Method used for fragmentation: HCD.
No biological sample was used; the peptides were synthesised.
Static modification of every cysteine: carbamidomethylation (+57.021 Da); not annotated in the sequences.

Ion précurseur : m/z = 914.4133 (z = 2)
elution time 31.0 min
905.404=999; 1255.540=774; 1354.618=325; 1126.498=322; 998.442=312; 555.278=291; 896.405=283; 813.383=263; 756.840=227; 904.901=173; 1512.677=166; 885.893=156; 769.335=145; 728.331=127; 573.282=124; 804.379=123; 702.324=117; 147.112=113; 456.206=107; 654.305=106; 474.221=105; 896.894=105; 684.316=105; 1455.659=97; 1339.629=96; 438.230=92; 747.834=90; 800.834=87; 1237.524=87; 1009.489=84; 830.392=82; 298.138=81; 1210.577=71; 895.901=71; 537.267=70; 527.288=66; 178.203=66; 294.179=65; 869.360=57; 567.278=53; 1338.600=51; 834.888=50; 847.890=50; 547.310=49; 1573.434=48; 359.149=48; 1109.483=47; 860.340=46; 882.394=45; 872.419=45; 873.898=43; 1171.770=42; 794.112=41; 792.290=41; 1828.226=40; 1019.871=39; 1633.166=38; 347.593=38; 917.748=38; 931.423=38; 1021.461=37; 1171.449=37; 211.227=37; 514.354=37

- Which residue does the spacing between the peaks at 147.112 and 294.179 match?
  The gap amounts to 147.067; the matching residue is phenylalanine (F) at residue mass 147.068.

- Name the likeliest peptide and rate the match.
  1. DSLGTVEQTQDSEGSFK (prob. 99%)

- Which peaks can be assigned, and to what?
  y1+ 147.112
y2+ 294.179
y4+ 438.230
y5+ 567.278
y6+ 654.305
y7+ 769.335
y9+ 998.442
y10+ 1126.498
y11+ 1255.540
y12+ 1354.618
y13+ 1455.659
y13++ 728.331
y14+ 1512.677
y14++ 756.840
y15++ 813.383
b5+ 474.221
b6+ 573.282
b7+ 702.324
b8+ 830.392
b9+ 931.423
y10-NH3+ 1109.483
y11-H2O+ 1237.524
y14-H2O++ 747.834
y15-H2O++ 804.379
y16-H2O++ 847.890
b3-H2O+ 298.138
b5-H2O+ 456.206
b6-H2O+ 555.278
b7-H2O+ 684.316
p-H2O++ 905.404

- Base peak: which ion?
  It is p-H2O++ at m/z 905.404: the whole peptide after loss of water.

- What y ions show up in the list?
  y1, y2, y4, y5, y6, y7, y9, y10, y11, y12, y13, y14 and y15.

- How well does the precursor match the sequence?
  Calculation gives m/z 914.4158, hence an error of -2.7 ppm.